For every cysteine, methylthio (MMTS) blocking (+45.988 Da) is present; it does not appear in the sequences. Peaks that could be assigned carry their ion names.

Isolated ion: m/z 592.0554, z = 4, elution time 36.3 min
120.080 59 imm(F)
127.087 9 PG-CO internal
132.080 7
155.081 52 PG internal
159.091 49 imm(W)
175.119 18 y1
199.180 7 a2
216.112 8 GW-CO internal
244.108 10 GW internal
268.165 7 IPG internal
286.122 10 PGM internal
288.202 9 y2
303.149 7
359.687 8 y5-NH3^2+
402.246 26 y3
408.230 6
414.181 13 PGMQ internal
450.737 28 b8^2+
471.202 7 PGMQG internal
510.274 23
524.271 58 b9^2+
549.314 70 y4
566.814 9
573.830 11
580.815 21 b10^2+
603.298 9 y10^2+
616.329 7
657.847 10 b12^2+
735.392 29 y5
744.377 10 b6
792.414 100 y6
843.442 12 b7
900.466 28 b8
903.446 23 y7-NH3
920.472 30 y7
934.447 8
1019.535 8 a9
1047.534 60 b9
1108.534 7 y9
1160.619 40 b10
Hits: {"LIHHDQVGFIPGMQGWFNIR": "99%"}
Elemental formula: C110H161N31O26S
Precursor mass error: -1.0 ppm
Explained intensity: 91%
Cleavages seen: 14 of 19
Source protein: LINE-1 retrotransposable element ORF2 protein (O00370)
Position in protein: 558-577
Measured neutral mass: 2364.192 Da

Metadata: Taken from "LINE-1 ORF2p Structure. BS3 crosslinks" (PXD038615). Species: Homo sapiens. Experimental condition: material: purified full-length ORF2p protein; treatment: BS3 cross-linker. Proteins were cut into peptides with trypsin. Fragmentation: HCD; instrument: Orbitrap Exploris 480.